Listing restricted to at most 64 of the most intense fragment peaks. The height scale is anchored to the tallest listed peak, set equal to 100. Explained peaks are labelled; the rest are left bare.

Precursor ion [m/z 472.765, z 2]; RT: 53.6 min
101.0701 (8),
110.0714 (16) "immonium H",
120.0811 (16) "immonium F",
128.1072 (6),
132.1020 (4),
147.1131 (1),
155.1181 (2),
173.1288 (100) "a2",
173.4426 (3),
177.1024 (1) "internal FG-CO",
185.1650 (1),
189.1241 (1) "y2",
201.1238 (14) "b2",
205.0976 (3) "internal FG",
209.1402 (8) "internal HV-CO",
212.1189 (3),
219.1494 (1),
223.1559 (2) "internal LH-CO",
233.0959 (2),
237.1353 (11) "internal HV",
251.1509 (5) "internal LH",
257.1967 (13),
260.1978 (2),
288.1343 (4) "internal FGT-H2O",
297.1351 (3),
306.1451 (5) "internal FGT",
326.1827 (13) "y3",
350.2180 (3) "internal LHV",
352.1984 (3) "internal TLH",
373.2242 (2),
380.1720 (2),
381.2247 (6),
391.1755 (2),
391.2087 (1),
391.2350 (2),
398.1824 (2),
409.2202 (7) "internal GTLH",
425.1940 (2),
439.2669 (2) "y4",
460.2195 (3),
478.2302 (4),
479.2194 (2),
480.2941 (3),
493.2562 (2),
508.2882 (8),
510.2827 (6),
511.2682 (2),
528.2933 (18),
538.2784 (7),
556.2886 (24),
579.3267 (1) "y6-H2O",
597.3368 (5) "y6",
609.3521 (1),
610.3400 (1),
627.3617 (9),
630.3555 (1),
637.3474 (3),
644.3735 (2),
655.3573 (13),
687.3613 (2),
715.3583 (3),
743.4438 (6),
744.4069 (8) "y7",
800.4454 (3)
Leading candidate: TVFGTLHVA [0.99]
Modifications: none | Molecular formula: C44H69N11O12 | Calculated mass: 943.5127 Da | Bonds covered: 5 of 8 | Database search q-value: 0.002 | From protein: Stromal interaction molecule 2 (STIM2, Q9P246) | Location: 393-401 | Protein's organism: Homo sapiens | Order not shown by the fragments: T1-V2, G4-T5, V8-A9

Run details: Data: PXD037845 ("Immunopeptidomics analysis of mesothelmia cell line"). The sample originates from Homo sapiens. The peptides were measured without protease digestion. Instrument = Orbitrap Fusion.